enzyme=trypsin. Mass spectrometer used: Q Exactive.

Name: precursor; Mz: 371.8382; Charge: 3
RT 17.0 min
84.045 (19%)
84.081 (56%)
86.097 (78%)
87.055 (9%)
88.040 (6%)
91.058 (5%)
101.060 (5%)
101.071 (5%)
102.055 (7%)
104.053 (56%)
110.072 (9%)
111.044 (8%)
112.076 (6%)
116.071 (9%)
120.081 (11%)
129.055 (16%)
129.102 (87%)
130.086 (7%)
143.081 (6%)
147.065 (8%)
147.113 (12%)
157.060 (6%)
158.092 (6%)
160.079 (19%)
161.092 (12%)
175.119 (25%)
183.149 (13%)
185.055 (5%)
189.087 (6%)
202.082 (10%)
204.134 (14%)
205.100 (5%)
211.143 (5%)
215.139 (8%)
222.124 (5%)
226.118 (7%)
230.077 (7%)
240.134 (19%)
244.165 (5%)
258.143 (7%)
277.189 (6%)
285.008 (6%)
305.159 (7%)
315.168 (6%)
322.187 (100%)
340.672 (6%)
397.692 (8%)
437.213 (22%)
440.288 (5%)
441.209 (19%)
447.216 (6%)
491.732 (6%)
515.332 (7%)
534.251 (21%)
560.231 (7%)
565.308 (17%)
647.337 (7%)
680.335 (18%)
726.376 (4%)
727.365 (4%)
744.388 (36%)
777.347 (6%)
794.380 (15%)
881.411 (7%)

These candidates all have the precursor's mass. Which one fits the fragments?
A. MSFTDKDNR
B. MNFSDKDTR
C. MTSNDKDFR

Option C: MTSNDKDFR.

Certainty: 0.99
Ions assigned: 84.081: Imm-K-NH3, 87.055: Imm-N, 88.040: Imm-D, 104.053: Imm-M, 120.081: Imm-F, 158.092: y1-NH3, 175.119: y1, 205.100: a2, 305.159: y2-NH3, 322.187: y2, 340.672: y5²⁺, 397.692: y6²⁺, 437.213: y3, 441.209: y7²⁺, 491.732: y8²⁺, 565.308: y4, 680.335: y5, 777.347: y6-NH3, 794.380: y6, 881.411: y7